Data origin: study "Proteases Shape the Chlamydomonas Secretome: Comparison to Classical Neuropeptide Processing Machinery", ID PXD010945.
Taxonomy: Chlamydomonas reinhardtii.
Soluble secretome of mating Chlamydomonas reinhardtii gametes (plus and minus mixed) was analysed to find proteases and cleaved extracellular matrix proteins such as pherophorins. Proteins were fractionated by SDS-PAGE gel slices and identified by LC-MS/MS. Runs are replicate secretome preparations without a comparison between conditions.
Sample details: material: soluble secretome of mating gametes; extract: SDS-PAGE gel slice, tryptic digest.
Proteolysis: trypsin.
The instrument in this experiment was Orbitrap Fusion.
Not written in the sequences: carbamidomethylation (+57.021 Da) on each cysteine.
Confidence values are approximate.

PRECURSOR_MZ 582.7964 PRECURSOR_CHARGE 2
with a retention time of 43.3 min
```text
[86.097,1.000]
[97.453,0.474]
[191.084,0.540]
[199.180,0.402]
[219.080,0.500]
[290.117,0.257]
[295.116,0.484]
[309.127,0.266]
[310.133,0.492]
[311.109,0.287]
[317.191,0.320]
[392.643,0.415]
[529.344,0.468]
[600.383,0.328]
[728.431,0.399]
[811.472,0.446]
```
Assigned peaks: 86.097 -> imm(L/I), 191.084 -> a2, 219.080 -> b2, 290.117 -> b3, 317.191 -> y3, 529.344 -> y5, 600.383 -> y6, 728.431 -> y7, 811.472 -> y8-CH4SO
Top candidate: M[Oxidation]AAM[Oxidation]QAVLAAR (high)
Monoisotopic mass: 1163.5791 Da | Cleavages seen: 6 of 10 | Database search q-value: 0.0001 | Protein match: Alpha-amylase (CHLRE_08g362450v5, A0A2K3DGK5) | Organism: Chlamydomonas reinhardtii | Neutral mass: 1163.578 Da | Residues whose order the peaks leave open: M1-A2, V7-L8, A9-R11